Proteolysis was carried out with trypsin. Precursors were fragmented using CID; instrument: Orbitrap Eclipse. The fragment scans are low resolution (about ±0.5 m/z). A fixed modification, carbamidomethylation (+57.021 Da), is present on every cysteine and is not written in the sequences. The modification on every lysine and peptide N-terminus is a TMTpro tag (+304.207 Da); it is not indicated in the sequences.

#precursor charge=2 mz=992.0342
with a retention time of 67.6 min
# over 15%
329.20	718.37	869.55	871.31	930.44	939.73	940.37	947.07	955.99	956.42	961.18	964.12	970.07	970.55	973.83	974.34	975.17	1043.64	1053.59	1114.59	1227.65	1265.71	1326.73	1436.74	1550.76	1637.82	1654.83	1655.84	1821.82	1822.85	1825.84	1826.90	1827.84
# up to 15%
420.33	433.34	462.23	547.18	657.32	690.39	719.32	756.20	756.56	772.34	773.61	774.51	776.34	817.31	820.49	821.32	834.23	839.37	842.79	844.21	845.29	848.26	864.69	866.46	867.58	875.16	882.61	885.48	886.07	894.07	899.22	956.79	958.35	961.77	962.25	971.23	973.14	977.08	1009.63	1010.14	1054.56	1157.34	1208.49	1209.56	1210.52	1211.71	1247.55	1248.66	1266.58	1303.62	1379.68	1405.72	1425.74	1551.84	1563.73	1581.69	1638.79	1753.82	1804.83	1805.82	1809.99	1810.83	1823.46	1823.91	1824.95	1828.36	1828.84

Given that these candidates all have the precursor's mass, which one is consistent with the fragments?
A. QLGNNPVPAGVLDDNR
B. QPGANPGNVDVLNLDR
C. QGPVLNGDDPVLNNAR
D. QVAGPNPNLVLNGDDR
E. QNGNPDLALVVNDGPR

Candidate E.

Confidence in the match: 0.99
Ions assigned: y3+ (329.20) | y6+ (657.32) | y8+ (869.55) | y9+ (940.37) | y10+ (1053.59) | y12+ (1265.71) | y13+ (1379.68) | y14+ (1436.74) | y15+ (1550.76) | b1+ (433.34) | b2+ (547.18) | b4+ (718.37) | b6+ (930.44) | b7+ (1043.64) | b8+ (1114.59) | b9+ (1227.65) | b10+ (1326.73) | b11+ (1425.74) | b13+ (1654.83) | b9-H2O+ (1209.56) | b13-NH3+ (1637.82) | a4+ or y13++ (690.39) | b4+ isotope (719.32) | y10+ isotope (1054.56) | b9-H2O+ isotope (1210.52) | y12+ isotope (1266.58) | y15+ isotope (1551.84) | b13-NH3+ isotope (1638.79) | b13+ isotope (1655.84)